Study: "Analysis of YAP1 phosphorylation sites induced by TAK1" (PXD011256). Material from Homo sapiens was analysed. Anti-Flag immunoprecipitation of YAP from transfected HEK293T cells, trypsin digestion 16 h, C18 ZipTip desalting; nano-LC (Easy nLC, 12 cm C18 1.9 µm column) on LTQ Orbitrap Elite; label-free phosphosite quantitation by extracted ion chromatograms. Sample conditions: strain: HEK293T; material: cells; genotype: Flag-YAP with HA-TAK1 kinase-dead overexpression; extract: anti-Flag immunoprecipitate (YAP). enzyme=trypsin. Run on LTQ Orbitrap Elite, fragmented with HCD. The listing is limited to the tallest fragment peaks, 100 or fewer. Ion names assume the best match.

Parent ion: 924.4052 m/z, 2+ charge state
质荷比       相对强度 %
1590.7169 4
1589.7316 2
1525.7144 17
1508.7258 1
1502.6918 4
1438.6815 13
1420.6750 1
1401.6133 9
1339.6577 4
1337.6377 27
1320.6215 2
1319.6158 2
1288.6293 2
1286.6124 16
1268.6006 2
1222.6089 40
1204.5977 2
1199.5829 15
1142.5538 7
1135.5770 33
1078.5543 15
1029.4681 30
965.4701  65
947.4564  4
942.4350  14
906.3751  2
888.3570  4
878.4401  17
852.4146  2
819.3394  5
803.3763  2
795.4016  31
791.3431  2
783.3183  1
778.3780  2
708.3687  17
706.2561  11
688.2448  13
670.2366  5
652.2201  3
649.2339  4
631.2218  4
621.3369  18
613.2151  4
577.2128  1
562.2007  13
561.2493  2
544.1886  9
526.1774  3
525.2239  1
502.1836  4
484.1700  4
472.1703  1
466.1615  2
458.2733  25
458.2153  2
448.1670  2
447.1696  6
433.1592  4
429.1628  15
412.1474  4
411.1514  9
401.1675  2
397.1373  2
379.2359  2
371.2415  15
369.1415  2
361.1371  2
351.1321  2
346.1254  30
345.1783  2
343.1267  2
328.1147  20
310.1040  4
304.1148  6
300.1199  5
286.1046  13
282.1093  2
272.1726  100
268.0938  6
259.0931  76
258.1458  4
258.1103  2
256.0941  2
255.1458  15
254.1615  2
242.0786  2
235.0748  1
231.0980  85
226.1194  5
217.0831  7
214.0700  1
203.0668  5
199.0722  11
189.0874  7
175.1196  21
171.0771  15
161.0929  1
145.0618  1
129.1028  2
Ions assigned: nothing assigned
Interpretation: no confident match
Measured neutral mass: 1846.796 Da